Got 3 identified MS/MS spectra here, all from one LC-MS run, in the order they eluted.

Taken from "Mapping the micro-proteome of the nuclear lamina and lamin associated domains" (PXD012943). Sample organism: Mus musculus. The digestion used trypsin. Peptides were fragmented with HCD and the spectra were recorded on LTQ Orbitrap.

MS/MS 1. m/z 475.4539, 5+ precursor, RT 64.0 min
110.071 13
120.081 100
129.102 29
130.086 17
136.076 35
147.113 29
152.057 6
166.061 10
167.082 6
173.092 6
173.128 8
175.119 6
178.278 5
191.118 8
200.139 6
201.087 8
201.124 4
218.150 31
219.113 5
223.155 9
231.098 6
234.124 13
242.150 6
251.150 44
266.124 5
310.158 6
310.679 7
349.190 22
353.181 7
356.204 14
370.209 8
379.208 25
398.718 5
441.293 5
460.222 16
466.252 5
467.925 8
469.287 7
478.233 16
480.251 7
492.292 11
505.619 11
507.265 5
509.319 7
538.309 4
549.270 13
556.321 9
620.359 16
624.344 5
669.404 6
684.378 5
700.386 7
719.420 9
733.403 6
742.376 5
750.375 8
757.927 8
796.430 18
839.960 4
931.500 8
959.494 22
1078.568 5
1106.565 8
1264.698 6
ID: LHQLQVPTKRPTDYFAEMAK
Confidence: 0.99
Close rivals: none
Mods: none; Organism: Mus musculus
Peak annotations:
110.071 13 H immonium
120.081 100 F immonium
129.102 29 y1-18
130.086 17 y1-17
136.076 35 Y immonium
147.113 29 y1
152.057 6 unknown
166.061 10 unknown
167.082 6 unknown
173.092 6 int. AE-28
173.128 8 unknown
175.119 6 unknown
178.278 5 unknown
191.118 8 int. FA-28
200.139 6 y2-18
201.087 8 int. AE
201.124 4 y2-17
218.150 31 y2
219.113 5 int. FA
223.155 9 a2
231.098 6 unknown
234.124 13 unknown
242.150 6 int. QL
251.150 44 b2
266.124 5 int. HQ
310.158 6 unknown
310.679 7 b5(2+)
349.190 22 y3
353.181 7 unknown
356.204 14 unknown
370.209 8 int. QLQ
379.208 25 b3
398.718 5 unknown
441.293 5 unknown
460.222 16 y4-18
466.252 5 unknown
467.925 8 unknown
469.287 7 unknown
478.233 16 y4
480.251 7 unknown
492.292 11 b4
505.619 11 b13(3+)
507.265 5 int. HQLQ
509.319 7 unknown
538.309 4 unknown
549.270 13 y5
556.321 9 unknown
620.359 16 unknown
624.344 5 unknown
669.404 6 unknown
684.378 5 unknown
700.386 7 unknown
719.420 9 b6
733.403 6 unknown
742.376 5 unknown
750.375 8 unknown
757.927 8 b13(2+)
796.430 18 unknown
839.960 4 unknown
931.500 8 unknown
959.494 22 unknown
1078.568 5 unknown
1106.565 8 unknown
1264.698 6 unknown

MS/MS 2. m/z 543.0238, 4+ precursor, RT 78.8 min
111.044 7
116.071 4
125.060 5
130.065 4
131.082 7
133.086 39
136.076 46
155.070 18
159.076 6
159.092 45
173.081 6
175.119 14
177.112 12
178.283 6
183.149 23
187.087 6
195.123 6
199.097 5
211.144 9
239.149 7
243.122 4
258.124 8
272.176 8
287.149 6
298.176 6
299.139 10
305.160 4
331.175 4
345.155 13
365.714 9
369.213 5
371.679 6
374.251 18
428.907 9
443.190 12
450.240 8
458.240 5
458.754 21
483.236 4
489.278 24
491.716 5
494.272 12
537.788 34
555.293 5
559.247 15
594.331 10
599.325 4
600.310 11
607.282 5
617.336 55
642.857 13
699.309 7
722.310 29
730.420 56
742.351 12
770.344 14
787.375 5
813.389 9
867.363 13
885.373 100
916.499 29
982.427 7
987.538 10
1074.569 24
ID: YYRESADPLSAWLQDAKR
Confidence: 0.99
Close rivals: none
Mods: none; Organism: Mus musculus
Peak annotations:
111.044 7 unknown
116.071 4 unknown
125.060 5 unknown
130.065 4 unknown
131.082 7 int. SA-28
133.086 39 unknown
136.076 46 Y immonium
155.070 18 unknown
159.076 6 int. SA
159.092 45 W immonium
173.081 6 unknown
175.119 14 y1
177.112 12 unknown
178.283 6 unknown
183.149 23 int. PL-28
187.087 6 unknown
195.123 6 unknown
199.097 5 unknown
211.144 9 int. PL
239.149 7 unknown
243.122 4 unknown
258.124 8 int. AW
272.176 8 unknown
287.149 6 unknown
298.176 6 int. PLS
299.139 10 a2
305.160 4 unknown
331.175 4 unknown
345.155 13 int. SAW
365.714 9 y6(2+)
369.213 5 int. PLSA
371.679 6 unknown
374.251 18 y3
428.907 9 y11(3+)
443.190 12 b7(2+)
450.240 8 y7-17(2+)
458.240 5 int. LSAW
458.754 21 y7(2+)
483.236 4 b3
489.278 24 y4
491.716 5 b8(2+)
494.272 12 y8(2+)
537.788 34 y9(2+)
555.293 5 int. PLSAW
559.247 15 unknown
594.331 10 y10(2+)
599.325 4 y5-18
600.310 11 y5-17
607.282 5 unknown
617.336 55 y5
642.857 13 y11(2+)
699.309 7 b5
722.310 29 unknown
730.420 56 y6
742.351 12 a6
770.344 14 b6
787.375 5 unknown
813.389 9 unknown
867.363 13 b7-18
885.373 100 b7
916.499 29 y7
982.427 7 b8
987.538 10 y8
1074.569 24 y9

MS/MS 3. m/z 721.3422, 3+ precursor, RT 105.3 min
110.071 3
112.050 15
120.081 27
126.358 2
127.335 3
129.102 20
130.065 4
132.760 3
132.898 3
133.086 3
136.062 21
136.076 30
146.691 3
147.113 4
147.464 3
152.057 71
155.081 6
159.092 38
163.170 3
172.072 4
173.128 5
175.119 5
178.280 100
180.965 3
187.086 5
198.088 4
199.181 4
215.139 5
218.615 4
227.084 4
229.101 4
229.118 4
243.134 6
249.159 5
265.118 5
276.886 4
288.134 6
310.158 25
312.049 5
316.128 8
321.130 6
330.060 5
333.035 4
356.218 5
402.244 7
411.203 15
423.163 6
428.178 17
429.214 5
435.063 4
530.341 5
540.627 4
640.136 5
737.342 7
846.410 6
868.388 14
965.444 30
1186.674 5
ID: EWLIEVPGSADPMEDQFAK
Confidence: 0.90
Close rivals: none
Mods: none; Organism: Mus musculus
Peak annotations:
110.071 3 unknown
112.050 15 unknown
120.081 27 F immonium
126.358 2 unknown
127.335 3 unknown
129.102 20 y1-18
130.065 4 unknown
132.760 3 unknown
132.898 3 unknown
133.086 3 unknown
136.062 21 unknown
136.076 30 unknown
146.691 3 unknown
147.113 4 y1
147.464 3 unknown
152.057 71 unknown
155.081 6 unknown
159.092 38 W immonium
163.170 3 unknown
172.072 4 unknown
173.128 5 unknown
175.119 5 unknown
178.280 100 unknown
180.965 3 unknown
187.086 5 unknown
198.088 4 unknown
199.181 4 unknown
215.139 5 unknown
218.615 4 unknown
227.084 4 unknown
229.101 4 unknown
229.118 4 unknown
243.134 6 unknown
249.159 5 unknown
265.118 5 unknown
276.886 4 unknown
288.134 6 a2
310.158 25 unknown
312.049 5 unknown
316.128 8 b2
321.130 6 unknown
330.060 5 unknown
333.035 4 unknown
356.218 5 int. LIE
402.244 7 unknown
411.203 15 b3-18
423.163 6 unknown
428.178 17 int. PGSAD
429.214 5 b3
435.063 4 unknown
530.341 5 unknown
540.627 4 unknown
640.136 5 unknown
737.342 7 y6
846.410 6 unknown
868.388 14 y7
965.444 30 y8
1186.674 5 unknown